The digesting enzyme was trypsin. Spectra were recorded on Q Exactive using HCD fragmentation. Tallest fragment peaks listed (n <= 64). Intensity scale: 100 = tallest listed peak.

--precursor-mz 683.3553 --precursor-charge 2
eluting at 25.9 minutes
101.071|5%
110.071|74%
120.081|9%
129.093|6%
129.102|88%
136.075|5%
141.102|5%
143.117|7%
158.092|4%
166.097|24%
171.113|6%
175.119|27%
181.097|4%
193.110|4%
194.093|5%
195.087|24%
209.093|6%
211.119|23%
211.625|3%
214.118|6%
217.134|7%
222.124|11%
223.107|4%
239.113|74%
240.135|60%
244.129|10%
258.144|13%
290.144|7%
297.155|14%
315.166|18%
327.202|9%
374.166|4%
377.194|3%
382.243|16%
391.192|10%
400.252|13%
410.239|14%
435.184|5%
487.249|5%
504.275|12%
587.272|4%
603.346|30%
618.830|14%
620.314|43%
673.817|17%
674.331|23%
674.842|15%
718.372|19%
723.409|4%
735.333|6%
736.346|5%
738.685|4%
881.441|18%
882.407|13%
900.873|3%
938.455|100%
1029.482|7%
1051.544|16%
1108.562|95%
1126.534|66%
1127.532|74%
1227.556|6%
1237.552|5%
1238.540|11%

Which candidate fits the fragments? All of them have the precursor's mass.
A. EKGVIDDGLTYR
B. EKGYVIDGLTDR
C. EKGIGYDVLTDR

Candidate C: EKGIGYDVLTDR. Matched b and y ions stand at 6 for A, 9 for B and 13 for C.

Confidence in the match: almost certain, 99%
What each peak is: immonium Y (136.08), internal GI-CO (143.12), y1-NH3 (158.09), internal GI (171.11), y1 (175.12), b2-H2O (240.14), b2 (258.14), y2 (290.14), b3-H2O (297.16), b3 (315.17), y3-NH3 (374.17), y3 (391.19), b4-H2O (410.24), internal GYDV (435.18), y4-NH3 (487.25), y4 (504.28), y5 (603.35), y11^2 (618.83), precursor-NH3^2 (674.84), y6 (718.37), y7 (881.44), y8 (938.46), y9 (1051.54), y10 (1108.56)